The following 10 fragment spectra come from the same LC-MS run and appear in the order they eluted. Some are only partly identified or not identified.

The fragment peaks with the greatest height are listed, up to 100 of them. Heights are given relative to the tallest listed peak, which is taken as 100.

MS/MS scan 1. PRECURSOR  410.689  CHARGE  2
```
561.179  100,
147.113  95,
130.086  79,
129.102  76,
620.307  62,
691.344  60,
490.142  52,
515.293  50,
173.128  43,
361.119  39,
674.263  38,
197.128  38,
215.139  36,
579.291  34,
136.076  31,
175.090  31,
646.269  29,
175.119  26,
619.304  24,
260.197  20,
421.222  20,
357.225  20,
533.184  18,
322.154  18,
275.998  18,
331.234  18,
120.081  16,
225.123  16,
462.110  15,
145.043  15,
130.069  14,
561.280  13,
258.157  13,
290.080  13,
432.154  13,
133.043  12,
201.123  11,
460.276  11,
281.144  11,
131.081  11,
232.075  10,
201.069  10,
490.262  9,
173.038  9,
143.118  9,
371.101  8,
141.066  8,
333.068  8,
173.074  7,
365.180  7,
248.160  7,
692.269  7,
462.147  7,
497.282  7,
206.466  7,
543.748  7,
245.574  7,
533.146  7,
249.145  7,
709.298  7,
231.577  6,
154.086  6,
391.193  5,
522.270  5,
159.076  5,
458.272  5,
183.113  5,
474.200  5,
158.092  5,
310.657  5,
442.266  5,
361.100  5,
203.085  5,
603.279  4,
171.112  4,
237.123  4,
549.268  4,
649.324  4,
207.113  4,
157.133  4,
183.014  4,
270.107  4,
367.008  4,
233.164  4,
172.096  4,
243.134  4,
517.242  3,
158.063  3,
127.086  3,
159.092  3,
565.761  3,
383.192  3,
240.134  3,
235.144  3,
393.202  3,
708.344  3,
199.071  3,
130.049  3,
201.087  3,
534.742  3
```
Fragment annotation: none
Match: none found

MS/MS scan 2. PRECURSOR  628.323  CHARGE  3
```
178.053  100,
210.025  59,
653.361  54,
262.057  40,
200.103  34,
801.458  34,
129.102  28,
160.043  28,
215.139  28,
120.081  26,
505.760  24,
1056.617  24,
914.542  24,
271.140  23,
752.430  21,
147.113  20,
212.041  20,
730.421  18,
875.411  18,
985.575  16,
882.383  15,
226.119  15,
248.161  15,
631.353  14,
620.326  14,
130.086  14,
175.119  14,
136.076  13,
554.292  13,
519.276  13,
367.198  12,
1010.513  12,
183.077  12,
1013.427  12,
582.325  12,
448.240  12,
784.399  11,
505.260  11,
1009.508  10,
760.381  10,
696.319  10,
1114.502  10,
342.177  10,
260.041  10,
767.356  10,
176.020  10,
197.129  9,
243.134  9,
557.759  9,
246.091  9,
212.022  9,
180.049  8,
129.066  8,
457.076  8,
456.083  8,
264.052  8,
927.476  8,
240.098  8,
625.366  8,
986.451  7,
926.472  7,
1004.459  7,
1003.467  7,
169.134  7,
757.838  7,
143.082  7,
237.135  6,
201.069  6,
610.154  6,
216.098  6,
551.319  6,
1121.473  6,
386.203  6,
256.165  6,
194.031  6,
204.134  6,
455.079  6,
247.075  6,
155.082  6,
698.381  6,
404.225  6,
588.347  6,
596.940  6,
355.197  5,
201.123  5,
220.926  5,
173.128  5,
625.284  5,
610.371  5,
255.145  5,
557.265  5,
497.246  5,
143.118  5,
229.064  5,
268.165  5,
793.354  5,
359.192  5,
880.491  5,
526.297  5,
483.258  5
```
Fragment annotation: b7 (653.361), y1-18 (129.102), b8 (752.430), y1 (147.113), y9 (875.411), y2 (248.161), y6 (620.326), y1-17 (130.086), internal-PGISQA (554.292), y5 (519.276), b6 (582.325), y4 (448.240), y8 (760.381), y11-17 (1114.502), b2 (197.129), y11-17^2 (557.759), a7 (625.366), y10-17 (986.451), y10 (1003.467), a2 (169.134), internal-GISQ (386.203), internal-PGIS (355.197), y11-18^2 (557.265), internal-PGI (268.165), y3-18 (359.192), b9 (880.491), internal-PGISQ (483.258)
Match: VPGISQAVQQDS[Dehydrated]ATAAETK 0.70; or VPGISQAVQQD[Dehydrated]SATAAETK 0.15

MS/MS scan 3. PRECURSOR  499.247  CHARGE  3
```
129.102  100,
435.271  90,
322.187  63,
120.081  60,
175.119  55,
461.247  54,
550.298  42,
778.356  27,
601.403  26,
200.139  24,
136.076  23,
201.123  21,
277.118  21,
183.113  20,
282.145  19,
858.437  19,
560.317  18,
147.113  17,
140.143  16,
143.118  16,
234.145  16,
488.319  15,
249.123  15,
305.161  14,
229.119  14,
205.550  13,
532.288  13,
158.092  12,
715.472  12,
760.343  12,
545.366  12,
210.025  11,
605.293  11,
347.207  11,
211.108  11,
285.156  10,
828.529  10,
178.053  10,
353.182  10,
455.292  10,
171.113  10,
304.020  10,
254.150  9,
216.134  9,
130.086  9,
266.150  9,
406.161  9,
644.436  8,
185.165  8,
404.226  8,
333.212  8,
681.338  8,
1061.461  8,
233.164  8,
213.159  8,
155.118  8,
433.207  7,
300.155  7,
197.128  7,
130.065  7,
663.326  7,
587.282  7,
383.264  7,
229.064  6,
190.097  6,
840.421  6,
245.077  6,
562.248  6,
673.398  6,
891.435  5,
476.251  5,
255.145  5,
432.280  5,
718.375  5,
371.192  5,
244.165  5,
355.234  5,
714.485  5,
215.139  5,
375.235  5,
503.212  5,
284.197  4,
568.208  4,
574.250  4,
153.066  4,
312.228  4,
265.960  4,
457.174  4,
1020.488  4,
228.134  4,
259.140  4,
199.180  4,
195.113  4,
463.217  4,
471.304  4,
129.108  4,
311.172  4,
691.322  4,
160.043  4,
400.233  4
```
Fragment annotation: y3 (435.271), y2 (322.187), immonium F (120.081), y1 (175.119), y4 (550.298), y6 (778.356), b2 (200.139), b2-17 (183.113), y2-17 (305.161), y4-18 (532.288), y1-17 (158.092), y6-18 (760.343), b5 (605.293), b3 (347.207), internal-FEE (406.161), y5 (681.338), b9 (1061.461), y5-18 (663.326), b5-18 (587.282), y7 (891.435), b4 (476.251), b6 (718.375), internal-LN[Ammonia-loss]MD (457.174), y8 (1020.488)
Match: AKFEELN[Ammonia-loss]MDLFR 0.90

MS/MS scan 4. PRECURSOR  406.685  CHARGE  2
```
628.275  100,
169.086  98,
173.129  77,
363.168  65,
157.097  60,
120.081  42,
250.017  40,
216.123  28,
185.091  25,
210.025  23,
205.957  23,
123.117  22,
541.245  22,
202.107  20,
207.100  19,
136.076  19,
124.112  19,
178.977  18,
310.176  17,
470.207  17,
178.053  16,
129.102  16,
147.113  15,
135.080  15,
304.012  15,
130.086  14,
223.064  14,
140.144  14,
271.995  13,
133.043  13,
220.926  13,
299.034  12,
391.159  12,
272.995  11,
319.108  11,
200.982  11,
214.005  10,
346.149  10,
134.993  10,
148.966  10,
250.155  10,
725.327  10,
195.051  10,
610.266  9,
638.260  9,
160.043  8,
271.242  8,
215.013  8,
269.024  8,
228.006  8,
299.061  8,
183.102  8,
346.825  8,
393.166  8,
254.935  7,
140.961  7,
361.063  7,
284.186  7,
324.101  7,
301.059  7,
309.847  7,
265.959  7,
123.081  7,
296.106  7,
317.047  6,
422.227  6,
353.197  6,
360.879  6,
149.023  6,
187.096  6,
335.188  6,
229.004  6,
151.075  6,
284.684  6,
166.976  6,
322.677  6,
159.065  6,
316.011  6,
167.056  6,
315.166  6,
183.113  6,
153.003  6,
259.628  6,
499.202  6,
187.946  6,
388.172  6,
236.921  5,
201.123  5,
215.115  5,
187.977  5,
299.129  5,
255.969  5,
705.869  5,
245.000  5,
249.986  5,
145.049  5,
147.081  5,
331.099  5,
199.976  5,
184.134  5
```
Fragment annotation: y5 (628.275), y6^2 (363.168), a2 (157.097), b2 (185.091), y4 (541.245), immonium Y (136.076), y2 (310.176), y3 (470.207), y1-18 (129.102), y1 (147.113), y1-17 (130.086), immonium C(cam) (133.043), internal-SAC[Carbamidomethyl] (319.108), y6 (725.327), y5-18 (610.266)
Match: SPSAC[Carbamidomethyl]YK 0.99

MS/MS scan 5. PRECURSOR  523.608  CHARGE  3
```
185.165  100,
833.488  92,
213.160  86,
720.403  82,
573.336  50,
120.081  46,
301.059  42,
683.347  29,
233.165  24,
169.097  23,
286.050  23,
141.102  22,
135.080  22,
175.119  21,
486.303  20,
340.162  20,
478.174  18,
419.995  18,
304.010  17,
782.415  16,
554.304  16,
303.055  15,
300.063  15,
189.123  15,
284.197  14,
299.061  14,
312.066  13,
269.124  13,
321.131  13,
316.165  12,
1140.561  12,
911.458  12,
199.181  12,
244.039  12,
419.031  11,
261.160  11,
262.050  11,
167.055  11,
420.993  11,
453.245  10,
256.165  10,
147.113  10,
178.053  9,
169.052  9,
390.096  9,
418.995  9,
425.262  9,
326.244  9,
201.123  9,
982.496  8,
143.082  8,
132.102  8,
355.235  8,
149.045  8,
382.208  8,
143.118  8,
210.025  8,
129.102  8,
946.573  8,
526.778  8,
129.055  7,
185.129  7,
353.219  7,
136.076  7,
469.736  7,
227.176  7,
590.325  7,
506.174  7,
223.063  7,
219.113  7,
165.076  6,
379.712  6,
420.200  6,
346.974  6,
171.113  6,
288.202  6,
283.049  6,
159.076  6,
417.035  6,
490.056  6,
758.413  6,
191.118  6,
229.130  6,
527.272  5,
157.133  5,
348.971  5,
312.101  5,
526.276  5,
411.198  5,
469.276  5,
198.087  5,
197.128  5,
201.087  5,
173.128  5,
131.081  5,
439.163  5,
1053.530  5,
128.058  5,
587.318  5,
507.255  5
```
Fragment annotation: immonium F (120.081), y5 (683.347), b2 (169.097), a2 (141.102), y1 (175.119), y6 (782.415), y4 (554.304), b3 (316.165), y10 (1140.561), y7 (911.458), y3 (425.262), y8 (982.496), y2 (288.202), y9^2 (527.272), y9 (1053.530), b6 (587.318)
Match: PAFLSAAEVEEHLR 0.99

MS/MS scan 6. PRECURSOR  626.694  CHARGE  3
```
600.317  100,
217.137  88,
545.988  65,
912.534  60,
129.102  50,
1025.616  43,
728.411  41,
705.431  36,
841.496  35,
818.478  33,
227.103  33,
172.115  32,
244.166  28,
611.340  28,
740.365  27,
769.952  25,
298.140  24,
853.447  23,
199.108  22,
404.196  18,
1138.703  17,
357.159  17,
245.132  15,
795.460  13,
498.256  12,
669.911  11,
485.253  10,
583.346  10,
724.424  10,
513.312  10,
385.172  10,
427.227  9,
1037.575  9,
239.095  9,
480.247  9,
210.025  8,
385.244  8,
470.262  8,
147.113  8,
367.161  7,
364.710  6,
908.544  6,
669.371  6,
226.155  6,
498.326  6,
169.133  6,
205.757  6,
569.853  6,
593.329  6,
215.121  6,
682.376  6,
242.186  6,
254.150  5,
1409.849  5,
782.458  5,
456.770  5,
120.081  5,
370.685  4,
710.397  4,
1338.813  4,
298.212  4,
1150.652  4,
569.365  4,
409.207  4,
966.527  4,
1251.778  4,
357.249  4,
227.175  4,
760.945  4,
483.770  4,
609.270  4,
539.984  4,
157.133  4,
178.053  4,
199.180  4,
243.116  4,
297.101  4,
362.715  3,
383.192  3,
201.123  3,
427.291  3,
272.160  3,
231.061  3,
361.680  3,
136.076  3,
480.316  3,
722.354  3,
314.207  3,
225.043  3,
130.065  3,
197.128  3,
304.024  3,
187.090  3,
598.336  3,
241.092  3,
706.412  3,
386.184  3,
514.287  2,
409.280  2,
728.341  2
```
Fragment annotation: none
Match: no confident match

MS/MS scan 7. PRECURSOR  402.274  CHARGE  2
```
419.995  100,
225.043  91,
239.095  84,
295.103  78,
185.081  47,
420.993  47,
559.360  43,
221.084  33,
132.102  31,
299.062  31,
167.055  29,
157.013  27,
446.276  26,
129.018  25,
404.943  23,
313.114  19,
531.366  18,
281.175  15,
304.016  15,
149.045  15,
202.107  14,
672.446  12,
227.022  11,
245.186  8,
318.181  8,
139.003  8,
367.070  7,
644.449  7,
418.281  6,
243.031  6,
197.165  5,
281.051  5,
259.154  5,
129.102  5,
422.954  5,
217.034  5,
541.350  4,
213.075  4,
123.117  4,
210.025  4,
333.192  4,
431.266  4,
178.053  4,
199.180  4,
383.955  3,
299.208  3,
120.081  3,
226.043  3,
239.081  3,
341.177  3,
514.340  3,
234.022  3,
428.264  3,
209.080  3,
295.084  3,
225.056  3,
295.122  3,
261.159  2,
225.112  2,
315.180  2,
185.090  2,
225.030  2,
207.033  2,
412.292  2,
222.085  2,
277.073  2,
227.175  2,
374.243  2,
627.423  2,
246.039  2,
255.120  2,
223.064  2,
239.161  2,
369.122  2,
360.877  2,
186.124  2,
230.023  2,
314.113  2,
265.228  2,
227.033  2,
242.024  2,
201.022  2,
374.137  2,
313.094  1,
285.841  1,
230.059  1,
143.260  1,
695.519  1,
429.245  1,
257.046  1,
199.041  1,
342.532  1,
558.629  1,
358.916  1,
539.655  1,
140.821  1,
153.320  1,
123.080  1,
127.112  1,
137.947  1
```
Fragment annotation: b5 (559.360), y1 (132.102), b4 (446.276), a5 (531.366), b6 (672.446), y2 (245.186), a6 (644.449), a4 (418.281), b5-18 (541.350), b3 (333.192), immonium F (120.081), b4-18 (428.264), b3-18 (315.180), y2-18 (227.175), b2 (186.124), b4-17 (429.245)
Match: KGFLLLL 0.45

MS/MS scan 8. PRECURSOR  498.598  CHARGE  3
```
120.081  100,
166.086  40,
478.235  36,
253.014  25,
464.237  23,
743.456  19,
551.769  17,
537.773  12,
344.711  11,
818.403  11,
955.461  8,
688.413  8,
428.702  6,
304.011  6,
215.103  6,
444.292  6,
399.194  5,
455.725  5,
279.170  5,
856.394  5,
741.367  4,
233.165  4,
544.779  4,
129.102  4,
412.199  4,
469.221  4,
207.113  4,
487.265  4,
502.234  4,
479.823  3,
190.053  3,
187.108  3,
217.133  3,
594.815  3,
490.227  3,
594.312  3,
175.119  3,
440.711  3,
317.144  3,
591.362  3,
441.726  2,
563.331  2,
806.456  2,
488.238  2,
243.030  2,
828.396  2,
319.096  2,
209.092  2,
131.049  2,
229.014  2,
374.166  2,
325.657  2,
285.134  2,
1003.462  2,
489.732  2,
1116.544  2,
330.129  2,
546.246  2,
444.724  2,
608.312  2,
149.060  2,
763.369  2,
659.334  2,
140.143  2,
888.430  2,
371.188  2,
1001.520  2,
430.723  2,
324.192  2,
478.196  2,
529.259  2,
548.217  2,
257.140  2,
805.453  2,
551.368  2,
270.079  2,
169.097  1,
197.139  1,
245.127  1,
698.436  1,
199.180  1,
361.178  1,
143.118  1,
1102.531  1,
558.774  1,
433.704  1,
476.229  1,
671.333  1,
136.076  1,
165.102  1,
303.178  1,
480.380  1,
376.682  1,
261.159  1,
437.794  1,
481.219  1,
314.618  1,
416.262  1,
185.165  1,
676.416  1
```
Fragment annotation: immonium F (120.081), y1 (166.086), b8^2 (478.235), b9^2 (551.769), b7 (818.403), b8 (955.461), b2 (215.103), y2 (279.170), a2 (187.108), internal-FH (285.134), b3 (330.129), internal-NFHF (546.246), b10^2 (608.312), internal-FH-28 (257.140), b9 (1102.531), b6 (671.333), y2-18 (261.159)
Match: VDDKVNFHFILF 0.99

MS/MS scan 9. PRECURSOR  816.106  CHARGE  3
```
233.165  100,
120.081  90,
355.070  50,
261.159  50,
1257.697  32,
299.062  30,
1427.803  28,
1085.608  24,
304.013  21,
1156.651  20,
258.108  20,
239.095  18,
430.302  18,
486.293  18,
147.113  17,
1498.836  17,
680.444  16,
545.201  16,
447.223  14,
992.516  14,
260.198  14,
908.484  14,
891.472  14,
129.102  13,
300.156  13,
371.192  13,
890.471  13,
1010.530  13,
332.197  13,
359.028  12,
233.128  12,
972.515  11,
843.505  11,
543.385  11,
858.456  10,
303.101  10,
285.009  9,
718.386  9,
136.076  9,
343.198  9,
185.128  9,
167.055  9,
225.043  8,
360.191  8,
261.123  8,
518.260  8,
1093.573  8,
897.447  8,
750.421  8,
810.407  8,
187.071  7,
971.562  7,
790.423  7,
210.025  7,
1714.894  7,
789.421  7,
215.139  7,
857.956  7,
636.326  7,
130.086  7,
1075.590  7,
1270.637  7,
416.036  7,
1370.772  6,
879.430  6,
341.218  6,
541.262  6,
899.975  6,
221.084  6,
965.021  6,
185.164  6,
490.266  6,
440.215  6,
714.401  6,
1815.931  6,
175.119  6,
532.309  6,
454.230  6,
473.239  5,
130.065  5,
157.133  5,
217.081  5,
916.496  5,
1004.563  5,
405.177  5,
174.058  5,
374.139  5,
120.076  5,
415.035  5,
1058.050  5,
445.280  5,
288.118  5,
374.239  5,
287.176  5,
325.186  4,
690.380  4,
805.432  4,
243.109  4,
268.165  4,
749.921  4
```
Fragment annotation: a2 (233.165), immonium F (120.081), b2 (261.159), y11 (1257.697), y13 (1427.803), y9 (1085.608), y10 (1156.651), internal-ADA (258.108), y4 (430.302), y8^2 (486.293), y1 (147.113), y14 (1498.836), y6 (680.444), b4 (447.223), y2 (260.198), y17^2 (908.484), y1-18 (129.102), internal-LAD (300.156), internal-LADA (371.192), b3 (332.197), y7 (843.505), y5 (543.385), y16^2 M+1 (858.456), immonium Y (136.076), internal-AGLT (343.198), internal-LA (185.128), b5 (518.260), y21^2 (1093.573), y14^2 M+1 (750.421), internal-AD (187.071), y8 (971.562), y16 (1714.894), internal-LT (215.139), y16^2 (857.956), y1-17 (130.086), y12 (1370.772), y17-17^2 (899.975), y18^2 (965.021), a5 (490.266), y13^2 (714.401), internal-LA-28 (157.133), internal-SE (217.081), y20^2 (1058.050), internal-SEA (288.118), y15-18^2 (805.432), internal-NQ (243.109), y14^2 (749.921)
Match: FLADALTSEAGLTANQYHLGLLK 0.99

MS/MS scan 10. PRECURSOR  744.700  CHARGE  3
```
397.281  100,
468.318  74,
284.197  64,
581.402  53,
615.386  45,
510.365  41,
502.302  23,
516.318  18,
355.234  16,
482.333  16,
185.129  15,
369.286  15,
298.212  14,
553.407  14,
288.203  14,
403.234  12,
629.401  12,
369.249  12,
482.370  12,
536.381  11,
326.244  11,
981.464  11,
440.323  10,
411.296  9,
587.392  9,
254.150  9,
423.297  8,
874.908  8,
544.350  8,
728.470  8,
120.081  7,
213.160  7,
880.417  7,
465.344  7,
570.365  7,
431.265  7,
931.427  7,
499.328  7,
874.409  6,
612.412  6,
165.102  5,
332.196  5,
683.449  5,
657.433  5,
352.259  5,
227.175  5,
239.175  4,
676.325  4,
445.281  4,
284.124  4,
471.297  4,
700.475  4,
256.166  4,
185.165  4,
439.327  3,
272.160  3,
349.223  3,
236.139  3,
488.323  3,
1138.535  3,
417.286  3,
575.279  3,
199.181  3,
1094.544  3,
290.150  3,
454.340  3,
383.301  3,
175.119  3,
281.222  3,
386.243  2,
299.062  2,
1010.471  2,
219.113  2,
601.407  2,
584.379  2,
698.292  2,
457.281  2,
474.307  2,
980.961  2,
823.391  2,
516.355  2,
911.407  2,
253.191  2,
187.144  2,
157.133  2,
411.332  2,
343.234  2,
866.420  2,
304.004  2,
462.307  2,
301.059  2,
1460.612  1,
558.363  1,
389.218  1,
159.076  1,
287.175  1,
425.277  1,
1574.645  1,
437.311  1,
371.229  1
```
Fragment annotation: none
Match: no peptide assigned

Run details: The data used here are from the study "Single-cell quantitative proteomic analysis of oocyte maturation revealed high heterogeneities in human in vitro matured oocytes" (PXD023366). Sample origin: Homo sapiens. Recorded for this sample: material: oocyte (single cell); time: metaphase II; treatment: in vitro maturation. The digesting enzyme was trypsin. Fragment spectra were generated by HCD and measured on Q Exactive HF.